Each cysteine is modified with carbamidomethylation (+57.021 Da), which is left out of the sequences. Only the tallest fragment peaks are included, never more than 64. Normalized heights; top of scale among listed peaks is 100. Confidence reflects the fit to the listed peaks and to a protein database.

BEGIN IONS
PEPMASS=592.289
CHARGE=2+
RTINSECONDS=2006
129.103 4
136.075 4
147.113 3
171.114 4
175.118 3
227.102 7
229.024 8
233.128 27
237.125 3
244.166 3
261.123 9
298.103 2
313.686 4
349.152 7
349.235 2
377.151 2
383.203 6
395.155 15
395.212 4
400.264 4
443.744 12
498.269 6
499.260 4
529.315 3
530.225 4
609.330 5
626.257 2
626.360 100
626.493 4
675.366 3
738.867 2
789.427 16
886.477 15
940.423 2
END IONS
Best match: [Gln->pyro-Glu]-QGEPYPERPK (confidence 0.99)
Modified residues: cyclisation to pyroglutamate on the N-terminus
Theoretical neutral mass: 1182.5669 Da
Share of listed intensity explained: 85%
Bonds covered: 7 of 9
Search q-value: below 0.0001
Taxon: Homo sapiens
Order not fixed by the main ion series: Q1-E3
Marked peaks: 147.11 y1 +K, 244.17 y2 +P, 400.26 y3 +R, 529.32 y4 +E, 626.36 y5 +P, 313.69 y5 2+, 789.43 y6 +Y, 395.21 y6 2+, 886.48 y7 +P, 443.74 y7 2+, 298.10 b3 +[Gln->pyro-Glu]-QGE, 395.16 b4 +P, 940.42 b8, 129.10 y1-H2O, 609.33 y5-NH3, 499.26 y8-H2O 2+, 377.15 b4-H2O, 227.10 int. EP, 233.13 int. PY-CO, 261.12 int. PY, 383.20 int. PER, 136.08 Imm-Y

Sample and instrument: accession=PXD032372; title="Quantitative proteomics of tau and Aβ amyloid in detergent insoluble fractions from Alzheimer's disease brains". The sample was taken from Homo sapiens. Recorded for this sample: material: frontal cortex; clinical group: Alzheimer's disease. Enzymatic digestion was performed using trypsin. Fragment spectra were generated by HCD and measured on Orbitrap Eclipse.